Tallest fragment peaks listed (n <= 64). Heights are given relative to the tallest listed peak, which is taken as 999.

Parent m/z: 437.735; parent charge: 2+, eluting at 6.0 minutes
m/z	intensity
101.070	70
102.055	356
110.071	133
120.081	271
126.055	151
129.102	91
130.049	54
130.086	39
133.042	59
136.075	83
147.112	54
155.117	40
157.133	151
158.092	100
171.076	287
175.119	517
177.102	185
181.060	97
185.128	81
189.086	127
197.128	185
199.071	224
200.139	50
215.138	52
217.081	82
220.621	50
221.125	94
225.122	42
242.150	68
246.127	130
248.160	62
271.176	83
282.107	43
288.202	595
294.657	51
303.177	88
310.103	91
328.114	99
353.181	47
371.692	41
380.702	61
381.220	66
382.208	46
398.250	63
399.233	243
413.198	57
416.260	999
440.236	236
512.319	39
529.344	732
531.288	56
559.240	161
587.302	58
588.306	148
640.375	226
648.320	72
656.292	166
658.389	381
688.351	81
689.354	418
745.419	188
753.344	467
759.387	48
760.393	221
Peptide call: ESEIQLR (prob. 50%) or ESELQLR (prob. 50%)
Leucine and isoleucine cannot be told apart here.
Peaks accounted for under the best match: y1 (175.119) | y2 (288.202) | y3 (416.260) | y4 (529.344) | y5 (658.389) | y6 (745.419) | b2 (217.081) | y1-17 (158.092) | y2-17 (271.176) | y3-18 (398.250) | y3-17 (399.233) | y4-17 (512.319) | y5-18 (640.375) | b2-18 (199.071) | b3-18 (328.114) | a1 (102.055) | a2 (189.086) | int. IQ (242.150) | imm Q (101.070)

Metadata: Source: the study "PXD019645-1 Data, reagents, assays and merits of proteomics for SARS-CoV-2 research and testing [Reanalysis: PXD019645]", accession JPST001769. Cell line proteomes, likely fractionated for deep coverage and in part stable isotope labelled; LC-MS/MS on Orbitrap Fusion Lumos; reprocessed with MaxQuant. Digestion: trypsin. The measurements were made on Orbitrap Fusion Lumos.